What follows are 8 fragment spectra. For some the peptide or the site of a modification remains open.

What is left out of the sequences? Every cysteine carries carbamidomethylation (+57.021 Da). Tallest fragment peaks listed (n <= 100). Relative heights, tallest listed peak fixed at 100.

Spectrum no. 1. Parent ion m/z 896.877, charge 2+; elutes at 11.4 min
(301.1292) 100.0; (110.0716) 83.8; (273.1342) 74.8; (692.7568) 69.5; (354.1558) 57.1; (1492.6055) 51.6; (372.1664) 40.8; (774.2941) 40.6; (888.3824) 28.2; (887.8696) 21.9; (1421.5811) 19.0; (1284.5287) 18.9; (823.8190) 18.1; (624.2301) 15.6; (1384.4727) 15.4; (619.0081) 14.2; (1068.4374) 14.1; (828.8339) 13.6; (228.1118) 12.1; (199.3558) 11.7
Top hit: HYAHTDCPGHADYVK and a sodium ion in place of a proton (+21.982 Da), position not fixed by the fragments [strong, 90%]
Neutral mass: 1791.739 Da
Identified fragments: 1068.4374 = y9; 1284.5287 = y11; 1421.5811 = y12; 1492.6055 = y13; 301.1292 = b2; 372.1664 = b3; 692.7568 = b12++; 774.2941 = b13++; 823.8190 = b14++; 354.1558 = b3-H2O; 273.1342 = a2; 887.8696 = p-H2O++; 110.0716 = immonium H

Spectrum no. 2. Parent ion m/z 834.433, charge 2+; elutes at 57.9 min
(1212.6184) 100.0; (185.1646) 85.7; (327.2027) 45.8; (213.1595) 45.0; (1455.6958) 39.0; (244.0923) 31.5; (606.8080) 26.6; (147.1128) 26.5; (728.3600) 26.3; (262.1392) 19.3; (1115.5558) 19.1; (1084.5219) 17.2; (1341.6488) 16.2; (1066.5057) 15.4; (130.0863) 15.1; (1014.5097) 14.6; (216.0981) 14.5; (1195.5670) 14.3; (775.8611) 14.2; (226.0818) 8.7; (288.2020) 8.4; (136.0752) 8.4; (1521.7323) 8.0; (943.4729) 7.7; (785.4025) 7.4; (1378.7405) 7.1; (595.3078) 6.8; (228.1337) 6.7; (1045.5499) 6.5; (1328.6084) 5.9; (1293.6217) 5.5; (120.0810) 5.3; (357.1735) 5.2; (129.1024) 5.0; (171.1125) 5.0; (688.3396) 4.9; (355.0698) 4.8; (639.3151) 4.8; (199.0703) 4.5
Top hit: unidentified
Neutral mass: 1666.851 Da

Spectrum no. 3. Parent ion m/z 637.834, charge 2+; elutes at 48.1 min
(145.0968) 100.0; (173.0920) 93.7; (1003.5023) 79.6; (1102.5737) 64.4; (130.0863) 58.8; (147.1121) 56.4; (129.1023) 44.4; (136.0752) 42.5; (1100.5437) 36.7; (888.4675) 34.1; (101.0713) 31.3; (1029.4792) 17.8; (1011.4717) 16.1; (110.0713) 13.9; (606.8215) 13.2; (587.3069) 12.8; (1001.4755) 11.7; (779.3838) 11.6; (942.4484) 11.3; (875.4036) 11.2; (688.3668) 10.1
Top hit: no reliable match
Neutral mass: 1273.653 Da

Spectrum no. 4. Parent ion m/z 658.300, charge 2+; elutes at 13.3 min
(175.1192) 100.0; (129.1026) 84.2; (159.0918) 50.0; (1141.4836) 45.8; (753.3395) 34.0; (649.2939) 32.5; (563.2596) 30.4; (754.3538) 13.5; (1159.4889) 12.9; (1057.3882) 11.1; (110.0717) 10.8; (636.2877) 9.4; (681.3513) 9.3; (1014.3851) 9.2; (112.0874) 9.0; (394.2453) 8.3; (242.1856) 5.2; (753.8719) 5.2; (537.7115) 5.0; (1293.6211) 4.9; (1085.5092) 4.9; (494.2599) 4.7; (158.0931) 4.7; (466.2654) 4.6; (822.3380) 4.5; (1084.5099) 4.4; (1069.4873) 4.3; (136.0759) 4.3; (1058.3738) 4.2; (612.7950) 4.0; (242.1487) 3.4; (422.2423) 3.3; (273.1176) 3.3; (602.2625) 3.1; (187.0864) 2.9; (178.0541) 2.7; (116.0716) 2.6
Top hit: LKTEGSDLCDR plus a sodium ion in place of a proton (+21.982 Da), site not determined [weak, 40%]; or something unlisted [weak, 60%]
Neutral mass: 1314.585 Da
Identified fragments: 175.1192 = y1; 563.2596 = y4; 822.3380 = y7; 537.7115 = y9++; 242.1856 = b2; 494.2599 = b4; 753.3395 = b7; 1141.4836 = b10; 158.0931 = y1-NH3; 273.1176 = y2-NH3; 1057.3882 = y9-NH3; 466.2654 = a4; 649.2939 = p-H2O++; 112.0874 = immonium R-NH3

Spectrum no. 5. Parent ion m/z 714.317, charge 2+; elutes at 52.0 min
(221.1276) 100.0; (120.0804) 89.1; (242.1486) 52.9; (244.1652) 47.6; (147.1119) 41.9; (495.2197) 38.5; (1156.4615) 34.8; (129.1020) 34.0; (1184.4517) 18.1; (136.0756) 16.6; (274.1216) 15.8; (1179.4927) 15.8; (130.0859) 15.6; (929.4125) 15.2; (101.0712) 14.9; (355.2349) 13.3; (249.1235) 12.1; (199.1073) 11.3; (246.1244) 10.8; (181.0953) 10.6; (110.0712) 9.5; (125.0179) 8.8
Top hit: TFSYAGFEMQPK and a sodium ion in place of a proton (+21.982 Da), position not fixed by the fragments [weak, 40%]; or something unlisted [weak, 60%]
Neutral mass: 1426.619 Da
Identified fragments: 147.1119 = y1; 244.1652 = y2; 929.4125 = y8; 1179.4927 = y10; 249.1235 = b2; 1184.4517 = b10; 129.1020 = y1-H2O; 130.0859 = y1-NH3; 221.1276 = a2; 1156.4615 = a10; 101.0712 = immonium Q; 120.0804 = immonium F; 136.0756 = immonium Y

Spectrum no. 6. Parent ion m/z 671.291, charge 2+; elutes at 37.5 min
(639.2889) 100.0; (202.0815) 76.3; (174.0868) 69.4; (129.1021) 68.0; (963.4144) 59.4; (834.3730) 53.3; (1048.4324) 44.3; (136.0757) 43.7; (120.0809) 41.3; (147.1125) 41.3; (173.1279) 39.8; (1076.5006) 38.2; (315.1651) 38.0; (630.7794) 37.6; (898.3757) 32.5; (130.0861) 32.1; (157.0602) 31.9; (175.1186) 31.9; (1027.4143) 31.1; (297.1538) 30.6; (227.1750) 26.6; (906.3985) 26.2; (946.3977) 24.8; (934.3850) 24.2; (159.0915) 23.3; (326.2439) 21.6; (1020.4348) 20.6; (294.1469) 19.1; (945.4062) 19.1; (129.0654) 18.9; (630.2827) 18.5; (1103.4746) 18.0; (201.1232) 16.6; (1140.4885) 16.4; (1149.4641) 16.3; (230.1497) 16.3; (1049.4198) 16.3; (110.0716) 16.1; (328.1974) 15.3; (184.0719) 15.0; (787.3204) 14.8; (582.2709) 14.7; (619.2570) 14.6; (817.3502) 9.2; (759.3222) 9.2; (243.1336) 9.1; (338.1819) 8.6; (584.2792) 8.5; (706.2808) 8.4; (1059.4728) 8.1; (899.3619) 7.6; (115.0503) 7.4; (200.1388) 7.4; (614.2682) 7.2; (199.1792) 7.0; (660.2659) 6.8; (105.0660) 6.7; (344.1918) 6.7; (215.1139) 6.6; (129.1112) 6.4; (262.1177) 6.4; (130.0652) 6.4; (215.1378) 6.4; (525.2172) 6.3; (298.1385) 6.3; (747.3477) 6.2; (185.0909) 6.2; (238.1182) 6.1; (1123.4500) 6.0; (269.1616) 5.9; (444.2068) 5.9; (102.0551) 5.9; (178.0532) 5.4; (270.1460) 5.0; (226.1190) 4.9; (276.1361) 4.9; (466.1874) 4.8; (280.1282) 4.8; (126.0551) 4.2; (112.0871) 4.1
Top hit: NSLESYAFNM(ox)K and a sodium ion in place of a proton (+21.982 Da), position not fixed by the fragments [strong, 90%]
Neutral mass: 1340.567 Da
Identified fragments: 147.1125 = y1; 294.1469 = y2; 1027.4143 = y8; 1140.4885 = y9; 614.2682 = y10++; 202.0815 = b2; 315.1651 = b3; 466.1874 = b4; 787.3204 = b7; 934.3850 = b8; 1048.4324 = b9; 129.1021 = y1-H2O; 130.0861 = y1-NH3; 230.1497 = y2-CH4SO; 276.1361 = y2-H2O; 344.1918 = y3-CH4SO; 963.4144 = y8-CH4SO; 1076.5006 = y9-CH4SO; 582.2709 = y10-CH4SO++; 184.0719 = b2-H2O; 297.1538 = b3-H2O; 298.1385 = b3-NH3; 174.0868 = a2; 759.3222 = a7; 906.3985 = a8; 1020.4348 = a9; 639.2889 = p-CH4SO++; 120.0809 = immonium F; 136.0757 = immonium Y

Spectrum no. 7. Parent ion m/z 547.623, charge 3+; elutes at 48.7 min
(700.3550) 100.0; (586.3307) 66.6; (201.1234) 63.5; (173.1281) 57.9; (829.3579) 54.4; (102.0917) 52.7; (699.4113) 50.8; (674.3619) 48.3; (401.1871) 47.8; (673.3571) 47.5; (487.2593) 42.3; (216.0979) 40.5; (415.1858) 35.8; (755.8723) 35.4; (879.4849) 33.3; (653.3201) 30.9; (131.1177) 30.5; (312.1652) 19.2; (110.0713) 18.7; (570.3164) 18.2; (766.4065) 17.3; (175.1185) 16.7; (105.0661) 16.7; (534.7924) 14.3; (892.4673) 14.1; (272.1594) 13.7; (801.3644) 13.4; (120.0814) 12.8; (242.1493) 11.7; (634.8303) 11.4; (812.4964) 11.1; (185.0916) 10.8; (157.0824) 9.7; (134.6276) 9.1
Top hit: no reliable match
Neutral mass: 1639.847 Da

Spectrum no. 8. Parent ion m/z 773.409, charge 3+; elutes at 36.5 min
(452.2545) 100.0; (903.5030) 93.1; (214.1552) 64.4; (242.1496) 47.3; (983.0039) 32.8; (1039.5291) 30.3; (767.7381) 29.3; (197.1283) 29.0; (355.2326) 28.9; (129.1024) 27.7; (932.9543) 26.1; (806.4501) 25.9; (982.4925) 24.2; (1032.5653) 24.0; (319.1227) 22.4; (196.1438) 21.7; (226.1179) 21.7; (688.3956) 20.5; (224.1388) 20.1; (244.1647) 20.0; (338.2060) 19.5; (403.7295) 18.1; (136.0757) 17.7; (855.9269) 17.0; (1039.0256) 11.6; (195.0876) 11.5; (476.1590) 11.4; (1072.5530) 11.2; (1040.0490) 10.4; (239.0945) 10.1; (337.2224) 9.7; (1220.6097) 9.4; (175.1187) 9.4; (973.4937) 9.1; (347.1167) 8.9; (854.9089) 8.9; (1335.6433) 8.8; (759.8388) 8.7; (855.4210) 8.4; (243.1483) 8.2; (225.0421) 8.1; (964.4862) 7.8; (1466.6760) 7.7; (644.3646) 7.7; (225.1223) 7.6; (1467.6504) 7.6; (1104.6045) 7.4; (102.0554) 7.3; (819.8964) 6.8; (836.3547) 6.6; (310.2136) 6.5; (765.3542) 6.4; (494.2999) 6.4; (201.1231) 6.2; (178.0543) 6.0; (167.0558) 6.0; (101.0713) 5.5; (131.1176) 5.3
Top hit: QLIVGVNKMDSTEPPYSQK(me2)R [moderate, 80%]; or something unlisted [very weak, 20%]
Neutral mass: 2317.205 Da
Identified fragments: 175.1187 = y1; 806.4501 = y6; 403.7295 = y6++; 903.5030 = y7; 452.2545 = y7++; 1220.6097 = y10; 1335.6433 = y11; 1466.6760 = y12; 854.9089 = y14++; 932.9543 = y16++; 982.4925 = y17++; 1039.0256 = y18++; 242.1496 = b2; 355.2326 = b3; 1072.5530 = b19++; 973.4937 = y17-H2O++; 224.1388 = b2-H2O; 225.1223 = b2-NH3; 337.2224 = b3-H2O; 338.2060 = b3-NH3; 494.2999 = b5-NH3; 101.0713 = a1; 214.1552 = a2; 767.7381 = p-NH3+++; 102.0554 = immonium E; 136.0757 = immonium Y

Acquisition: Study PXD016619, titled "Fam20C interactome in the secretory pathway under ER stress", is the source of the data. The origin of the sample is Homo sapiens. Anti-FLAG immunoprecipitation from HepG2 lysates, SDS-PAGE, in-gel trypsin digestion; nano-LC on C18 column, Q Exactive, data-dependent top-20 HCD, positive mode. The sample: strain: HepG2; material: cells; genotype: FLAG-tagged Fam20C overexpression; extract: anti-FLAG immunoprecipitation, in-gel digest. Proteolysis: trypsin. Fragment spectra were generated by HCD and measured on Q Exactive.